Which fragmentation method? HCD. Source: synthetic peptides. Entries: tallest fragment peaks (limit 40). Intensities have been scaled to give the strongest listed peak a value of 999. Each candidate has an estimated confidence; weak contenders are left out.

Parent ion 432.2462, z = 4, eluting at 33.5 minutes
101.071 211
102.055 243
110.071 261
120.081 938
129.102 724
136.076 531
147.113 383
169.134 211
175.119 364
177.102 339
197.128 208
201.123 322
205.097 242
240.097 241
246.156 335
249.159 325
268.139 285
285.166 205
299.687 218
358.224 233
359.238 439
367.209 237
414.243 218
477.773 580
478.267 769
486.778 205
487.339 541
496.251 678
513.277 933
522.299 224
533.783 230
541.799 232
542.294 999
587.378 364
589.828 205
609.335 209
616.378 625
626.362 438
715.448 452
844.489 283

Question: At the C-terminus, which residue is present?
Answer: The residue is arginine (R).

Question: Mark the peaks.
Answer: y1 175.12, y2 246.16, y3 359.24, y4 487.34, y5 616.38, y6 715.45, y6²⁺ 358.22, y7 844.49, y8²⁺ 486.78, b2 285.17, b4 513.28, b5 626.36, y5-H2O²⁺ 299.69, y8-H2O²⁺ 477.77, y8-NH3²⁺ 478.27, y9-H2O²⁺ 541.80, y9-NH3²⁺ 542.29, b2-NH3 268.14, b3-NH3 367.21, b4-NH3 496.25, b5-NH3 609.34, a1 101.07, immonium E 102.06

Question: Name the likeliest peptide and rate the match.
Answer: QRVELQQEVEKLAR - 99%

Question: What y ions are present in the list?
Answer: y1, y2, y3, y4, y5, y6, y7 and y8.

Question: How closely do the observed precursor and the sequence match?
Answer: The expected m/z is 432.2456, making the error +1.4 ppm.

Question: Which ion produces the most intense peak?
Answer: For m/z 542.294, the assignment is y9-NH3²⁺: the last 9 residues (QQEVEKLAR), charge 2+ after loss of ammonia.